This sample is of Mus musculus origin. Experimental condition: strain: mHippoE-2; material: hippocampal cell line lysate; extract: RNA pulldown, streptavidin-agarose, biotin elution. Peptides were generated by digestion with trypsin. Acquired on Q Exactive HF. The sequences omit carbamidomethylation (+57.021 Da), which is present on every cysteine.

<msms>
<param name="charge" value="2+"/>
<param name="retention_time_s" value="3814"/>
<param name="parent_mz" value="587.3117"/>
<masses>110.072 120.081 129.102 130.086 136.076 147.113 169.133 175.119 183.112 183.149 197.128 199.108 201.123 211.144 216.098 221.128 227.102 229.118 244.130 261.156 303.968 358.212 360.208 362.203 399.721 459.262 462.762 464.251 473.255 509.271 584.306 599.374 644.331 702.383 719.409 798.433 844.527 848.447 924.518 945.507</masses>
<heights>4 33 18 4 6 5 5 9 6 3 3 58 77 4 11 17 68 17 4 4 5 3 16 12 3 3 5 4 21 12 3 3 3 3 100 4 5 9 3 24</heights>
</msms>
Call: DLPEPLFTNK [near certain, 99%]
Calculated monoisotopic mass: 1172.6077 Da; Precursor error: +0.9 ppm; Intensity explained: 86%; Cleavages seen: 7 of 9; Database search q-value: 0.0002; Residues whose order the peaks leave open: D1-L2, P5-L6
Explained peaks: {"120.081": "F immonium", "129.102": "y1-H2O", "130.086": "y1-NH3", "147.113": "y1", "183.149": "int. LP-CO", "199.108": "int. PE-CO", "201.123": "a2", "211.144": "int. LP", "216.098": "int. TN", "227.102": "int. PE", "229.118": "b2", "244.130": "y2-NH3", "261.156": "y2", "358.212": "int. PLF", "360.208": "y6++", "362.203": "y3", "459.262": "int. PLFT", "464.251": "y8-H2O++", "473.255": "y8++", "509.271": "y4", "584.306": "int. PEPLF", "702.383": "y6-NH3", "719.409": "y6", "848.447": "y7", "945.507": "y8"}